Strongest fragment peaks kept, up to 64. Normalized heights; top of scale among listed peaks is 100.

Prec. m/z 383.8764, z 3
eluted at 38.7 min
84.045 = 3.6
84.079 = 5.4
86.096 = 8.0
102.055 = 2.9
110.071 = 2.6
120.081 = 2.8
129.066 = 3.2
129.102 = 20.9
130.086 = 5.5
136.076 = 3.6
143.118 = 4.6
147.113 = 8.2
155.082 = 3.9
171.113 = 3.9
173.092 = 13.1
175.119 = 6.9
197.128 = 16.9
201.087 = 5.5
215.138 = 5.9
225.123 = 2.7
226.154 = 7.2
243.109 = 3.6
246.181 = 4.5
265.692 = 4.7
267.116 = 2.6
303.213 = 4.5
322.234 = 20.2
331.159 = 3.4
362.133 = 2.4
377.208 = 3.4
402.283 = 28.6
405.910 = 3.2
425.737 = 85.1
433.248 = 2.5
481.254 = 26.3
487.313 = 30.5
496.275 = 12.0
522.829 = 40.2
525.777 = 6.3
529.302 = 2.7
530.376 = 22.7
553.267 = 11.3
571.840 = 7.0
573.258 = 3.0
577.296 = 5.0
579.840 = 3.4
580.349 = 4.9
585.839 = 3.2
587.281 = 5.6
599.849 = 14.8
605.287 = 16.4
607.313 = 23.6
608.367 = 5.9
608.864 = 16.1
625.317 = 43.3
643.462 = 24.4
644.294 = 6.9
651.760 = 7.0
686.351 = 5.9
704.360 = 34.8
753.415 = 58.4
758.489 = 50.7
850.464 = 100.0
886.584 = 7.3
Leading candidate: VAEPKESYVK
Reliability: 99%
Runners-up: none close
Modified residues: none
Calculated monoisotopic mass: 1148.6077 Da
Precursor mass error: -0.3 ppm
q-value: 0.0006
Source protein: Myosin-8 (Myh8, P13542)
Protein positions: 42-51
Protein's organism: Mus musculus
Cleavage: one end was not made by the enzyme
Residues whose order the peaks leave open: S7-Y8
Matched peaks:
84.045 → E-H2O immonium
84.079 → K-NH3 immonium
102.055 → E immonium
129.102 → y1-H2O+
130.086 → y1-NH3+
136.076 → Y immonium
143.118 → a2+
147.113 → y1+
171.113 → b2+
173.092 → internal AE-CO
201.087 → internal AE
226.154 → internal PK
246.181 → y2+
377.208 → y6++
425.737 → y7++
481.254 → y8-H2O++
496.275 → y4+
525.777 → y9++
607.313 → y5-H2O+
625.317 → y5+
704.360 → internal PKESYV
753.415 → y6+
850.464 → y7+

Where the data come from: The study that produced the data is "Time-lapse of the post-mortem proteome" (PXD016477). Source organism: Mus musculus. Recorded for this sample: strain: CBB6F1; material: mandible (dentary); genotype: wild type; treatment: post-mortem at 21 °C; time: 24 h post-mortem. The sample was digested using trypsin. Measured on Q Exactive.